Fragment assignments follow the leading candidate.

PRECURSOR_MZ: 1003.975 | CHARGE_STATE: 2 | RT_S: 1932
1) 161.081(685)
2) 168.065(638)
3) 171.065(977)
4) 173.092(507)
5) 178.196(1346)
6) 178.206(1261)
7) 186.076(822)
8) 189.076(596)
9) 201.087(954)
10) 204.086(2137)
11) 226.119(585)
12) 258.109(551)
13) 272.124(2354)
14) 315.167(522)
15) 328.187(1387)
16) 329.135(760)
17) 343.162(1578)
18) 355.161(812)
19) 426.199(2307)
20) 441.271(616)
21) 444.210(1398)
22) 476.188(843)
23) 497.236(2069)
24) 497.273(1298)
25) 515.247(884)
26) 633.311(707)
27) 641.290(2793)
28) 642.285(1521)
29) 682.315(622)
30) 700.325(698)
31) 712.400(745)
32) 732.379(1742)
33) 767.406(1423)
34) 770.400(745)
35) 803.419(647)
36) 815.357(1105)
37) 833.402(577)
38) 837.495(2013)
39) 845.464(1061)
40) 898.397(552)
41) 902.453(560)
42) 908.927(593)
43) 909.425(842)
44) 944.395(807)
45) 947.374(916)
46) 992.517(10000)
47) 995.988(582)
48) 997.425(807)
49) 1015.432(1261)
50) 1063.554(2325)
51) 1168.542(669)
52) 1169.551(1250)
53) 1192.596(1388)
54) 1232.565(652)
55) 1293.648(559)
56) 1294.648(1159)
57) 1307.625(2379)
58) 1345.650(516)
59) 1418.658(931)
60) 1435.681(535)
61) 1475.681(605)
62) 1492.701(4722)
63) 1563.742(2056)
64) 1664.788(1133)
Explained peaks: 497.273 y4, 767.406 y7, 992.517 y9, 1063.554 y10, 1192.596 y11, 1307.625 y12, 1435.681 y13, 1492.701 y14, 1563.742 y15, 1664.788 y16, 272.124 b3, 343.162 b4, 444.210 b5, 515.247 b6, 700.325 b8, 815.357 b9, 944.395 b10, 1015.432 b11, 1418.658 y13-NH3, 1475.681 y14-NH3, 426.199 b5-H2O, 497.236 b6-H2O, 682.315 b8-H2O, 997.425 b11-H2O, 315.167 a4, 173.092 internal AT, 201.087 internal AE, 226.119 internal PQ, 633.311 internal PQGNVH
Candidate sequences:
1) AAEATAGQDEAPQGNVHVLE - 0.99
From protein: Uncharacterized protein (LOC112283607, A0A2K1KEH9); Residues: 69-88; Measured neutral mass: 2005.935 Da

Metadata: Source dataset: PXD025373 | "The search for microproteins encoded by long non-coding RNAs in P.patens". The sample was obtained from Physcomitrium patens. Peptidomic mass spectrometry of the moss Physcomitrella patens was used to validate translation of small open reading frames predicted in long non-coding RNAs. Endogenous peptide extraction as described previously; LC-MS/MS on a Q Exactive HF. Sample details: material: gametophore; extract: endogenous peptides. Protease treatment was omitted before the peptides were measured. Fragmentation by HCD; spectra measured on Q Exactive HF.